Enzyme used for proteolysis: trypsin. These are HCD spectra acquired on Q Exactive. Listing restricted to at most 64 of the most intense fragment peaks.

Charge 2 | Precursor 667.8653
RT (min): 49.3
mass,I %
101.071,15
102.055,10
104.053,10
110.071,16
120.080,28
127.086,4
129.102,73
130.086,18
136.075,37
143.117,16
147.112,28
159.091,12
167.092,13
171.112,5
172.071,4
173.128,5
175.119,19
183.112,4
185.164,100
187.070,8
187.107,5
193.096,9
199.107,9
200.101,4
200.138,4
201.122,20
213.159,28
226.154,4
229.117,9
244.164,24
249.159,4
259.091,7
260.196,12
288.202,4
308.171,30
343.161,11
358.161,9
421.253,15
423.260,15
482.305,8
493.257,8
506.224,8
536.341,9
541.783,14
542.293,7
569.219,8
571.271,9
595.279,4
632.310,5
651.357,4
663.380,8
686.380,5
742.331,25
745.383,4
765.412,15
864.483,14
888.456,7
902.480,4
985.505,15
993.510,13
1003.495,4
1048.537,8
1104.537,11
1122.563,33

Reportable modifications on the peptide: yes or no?
No modifications to list.

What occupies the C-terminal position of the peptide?
Lysine [K].

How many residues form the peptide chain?
11 amino acid residues.

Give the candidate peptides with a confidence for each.
LVEEVNDLYIK
Estimated confidence: firm

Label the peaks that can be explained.
185.164: a2; 129.102: y1-H2O; 136.075: imm(Y); 1122.563: y9; 147.112: y1; 213.159: b2; 130.086: y1-NH3; 423.260: y3; 765.412: y6; 864.483: y7; 260.196: y2; 343.161: EVN internal; 102.055: imm(E); 536.341: y4; 358.161: VEE internal; 506.224: NDLY internal

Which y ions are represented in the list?
y1, y2, y3, y4, y6, y7 and y9.

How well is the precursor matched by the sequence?
Referenced to the computed m/z of 667.8637, the error is +2.3 ppm.

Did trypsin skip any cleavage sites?
Zero.

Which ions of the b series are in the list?
b2.